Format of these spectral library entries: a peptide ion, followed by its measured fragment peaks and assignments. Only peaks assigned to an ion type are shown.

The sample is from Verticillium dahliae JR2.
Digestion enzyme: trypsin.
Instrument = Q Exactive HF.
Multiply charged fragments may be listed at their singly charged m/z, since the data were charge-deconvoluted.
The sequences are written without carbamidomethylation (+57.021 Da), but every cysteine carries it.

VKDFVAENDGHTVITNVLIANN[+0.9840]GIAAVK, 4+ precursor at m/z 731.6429
216.098 6 [TN internal]
228.171 8 [b2]
246.181 7 [y2]
317.218 9 [y3]
329.182 6 [ITN internal]
388.257 21 [y4]
490.264 4 [b4]
558.361 30 [y6]
589.337 16 [b5]
673.390 45 [y7]
770.396 9 [y8-NH3]
787.434 75 [y8]
789.421 9 [b7]
804.903 17 [b15-H2O++]
841.441 10 [y9-NH3]
858.469 100 [y9]
954.516 10 [y10-NH3]
971.554 72 [y10]
977.017 11 [b18++]
1084.628 16 [y11]
1412.681 33 [b13]
1525.763 37 [b14]
1626.811 11 [b15]
1722.858 30 [b16-H2O]
1740.860 94 [b16]
1821.899 9 [b17-H2O]
1839.927 75 [b17]
Conf.: 0.99

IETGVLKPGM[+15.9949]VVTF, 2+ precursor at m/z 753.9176
120.081 36 [F immonium]
166.087 33 [y1]
201.123 23 [VT internal]
215.140 94 [a2]
243.134 100 [b2]
249.124 8 [y2-H2O]
258.145 35 [TGV internal]
267.134 64 [y2]
302.117 23 [PGM[+15.9949] internal]
344.182 14 [b3]
371.228 18 [b7++]
383.190 11 [b4-H2O]
387.187 20 [ETGV internal]
430.211 8 [KPGM[+15.9949] internal]
482.260 16 [b5-H2O]
613.351 12 [b6]
766.380 33 [y7]
830.472 8 [y8-CH4SO]
894.479 13 [y8]
1007.557 21 [y9]
1141.627 15 [b11]
1264.692 21 [y12]
Conf.: 0.90
Also possible: IETGVLKP[+15.9949]GMVVTF [0.05]